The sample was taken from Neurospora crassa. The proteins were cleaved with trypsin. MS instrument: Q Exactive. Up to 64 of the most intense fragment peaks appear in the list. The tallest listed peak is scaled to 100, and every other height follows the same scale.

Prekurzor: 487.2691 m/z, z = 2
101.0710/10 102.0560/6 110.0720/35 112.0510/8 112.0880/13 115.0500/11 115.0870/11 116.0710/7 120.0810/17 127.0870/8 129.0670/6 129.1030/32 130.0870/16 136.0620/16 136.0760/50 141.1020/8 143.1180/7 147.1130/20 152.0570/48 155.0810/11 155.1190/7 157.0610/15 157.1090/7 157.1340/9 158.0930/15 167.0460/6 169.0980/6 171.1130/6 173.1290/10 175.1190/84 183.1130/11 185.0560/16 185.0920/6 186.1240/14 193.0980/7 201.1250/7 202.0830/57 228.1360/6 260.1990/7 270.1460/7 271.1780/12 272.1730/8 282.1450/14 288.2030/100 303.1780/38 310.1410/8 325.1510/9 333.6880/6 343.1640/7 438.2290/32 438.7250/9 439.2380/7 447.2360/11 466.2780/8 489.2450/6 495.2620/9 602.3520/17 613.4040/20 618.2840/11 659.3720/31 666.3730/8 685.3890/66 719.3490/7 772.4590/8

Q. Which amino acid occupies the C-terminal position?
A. Residue: lysine (K).

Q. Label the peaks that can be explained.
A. {"y1": 147.11, "y2": 260.20, "y6": 602.35, "y7": 659.37, "y8": 772.46, "b2": 202.08, "y1-H2O": 129.10, "y1-NH3": 130.09, "b2-NH3": 185.06}

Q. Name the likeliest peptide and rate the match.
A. SNLGPSGTIK
Confidence: 0.99
Could also be: none in contention

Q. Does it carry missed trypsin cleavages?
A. None present.